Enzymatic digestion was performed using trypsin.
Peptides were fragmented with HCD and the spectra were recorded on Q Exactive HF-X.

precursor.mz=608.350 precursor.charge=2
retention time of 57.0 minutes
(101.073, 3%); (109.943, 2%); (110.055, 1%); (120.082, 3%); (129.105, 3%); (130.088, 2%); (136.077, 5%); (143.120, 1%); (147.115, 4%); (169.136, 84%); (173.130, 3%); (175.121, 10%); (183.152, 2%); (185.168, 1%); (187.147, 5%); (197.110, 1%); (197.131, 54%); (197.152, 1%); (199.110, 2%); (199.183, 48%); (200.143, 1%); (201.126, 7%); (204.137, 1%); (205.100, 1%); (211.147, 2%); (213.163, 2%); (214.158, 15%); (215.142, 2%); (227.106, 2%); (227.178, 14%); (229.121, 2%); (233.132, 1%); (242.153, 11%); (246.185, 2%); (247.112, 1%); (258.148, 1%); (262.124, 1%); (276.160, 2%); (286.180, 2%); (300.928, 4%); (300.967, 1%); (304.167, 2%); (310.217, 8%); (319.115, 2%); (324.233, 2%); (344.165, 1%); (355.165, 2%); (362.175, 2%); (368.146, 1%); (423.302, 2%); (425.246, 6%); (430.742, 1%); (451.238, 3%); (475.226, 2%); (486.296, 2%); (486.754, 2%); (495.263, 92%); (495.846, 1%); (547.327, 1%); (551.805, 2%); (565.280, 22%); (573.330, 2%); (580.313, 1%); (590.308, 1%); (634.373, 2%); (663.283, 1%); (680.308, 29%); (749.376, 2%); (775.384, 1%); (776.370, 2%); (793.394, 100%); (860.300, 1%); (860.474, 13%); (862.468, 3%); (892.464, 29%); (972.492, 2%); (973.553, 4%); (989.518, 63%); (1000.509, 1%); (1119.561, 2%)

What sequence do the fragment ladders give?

The precursor m/z of 608.350 at charge 2+ translates to a neutral mass of 1214.685 Da.

y ladder (C-terminus first), start = water + proton (19.018):
y1 175.121: +156.103 = R
y2 304.167: +129.046 = E
y3 451.238: +147.071 = F
y4 565.280: +114.042 = N
y5 680.308: +115.028 = D
y6 793.394: +113.086 = L/I
y7 892.464: +99.070 = V
y8 989.518: +97.054 = P
Spacing between the final y ion and MH+: 226.17 = possibly L/I + L/I

Start at 1.007 (a proton) and follow the b series from the N-terminus:
b2 227.178: +226.171 = possibly L/I + L/I
b3 324.233: +97.055 = P
b4 423.302: +99.069 = V

These singly charged ions give only part of the sequence: {226.171}PVLDNFER. Leu and Ile weigh the same, so both are written L.

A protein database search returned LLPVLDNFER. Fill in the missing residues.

226.171 Da is LL, whose residues add up to 226.168.
The whole peptide comes to 1214.666 Da, against 1214.685 measured.

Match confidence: very strong
Matched peaks: imm(F) at 120.082, PV-CO internal at 169.136, y1 at 175.121, LP-CO internal at 183.152, VL-CO internal at 185.168, PV internal at 197.131, a2 at 199.183, LD-CO internal at 201.126, LP internal at 211.147, VL internal at 213.163, b2 at 227.178, LD internal at 229.121, NF internal at 262.124, y2 at 304.167, LPV internal at 310.217, b3 at 324.233, b4 at 423.302, PVLD internal at 425.246, y3 at 451.238, y8-NH3^2+ at 486.754, y8^2+ at 495.263, y9^2+ at 551.805, y4 at 565.280, y5-NH3 at 663.283, y5 at 680.308, y6-H2O at 775.384, y6-NH3 at 776.370, y6 at 793.394, y7 at 892.464, y8-NH3 at 972.492, y8 at 989.518